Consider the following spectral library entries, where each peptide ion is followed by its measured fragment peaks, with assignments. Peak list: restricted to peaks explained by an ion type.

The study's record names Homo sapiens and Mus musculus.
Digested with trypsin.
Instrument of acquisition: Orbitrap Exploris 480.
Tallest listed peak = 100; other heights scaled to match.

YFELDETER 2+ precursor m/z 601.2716
120.081(55)[immonium F] 136.075(100)[immonium Y] 175.119(38)[y1]
201.123(11)[internal-LD-CO] 229.118(7)[internal-LD] 249.123(6)[internal-FE-CO]
277.118(7)[internal-FE] 283.144(57)[a2] 304.161(4)[y2]
311.138(15)[b2] 358.161(2)[internal-ELD] 388.183(3)[y3-NH3]
405.208(7)[y3] 440.182(3)[b3] 516.239(2)[y4-H2O]
534.252(20)[y4] 649.279(21)[y5] 762.361(28)[y6]
873.392(11)[y7-H2O] 891.403(52)[y7] 1038.473(15)[y8]
Chance of being right: 99%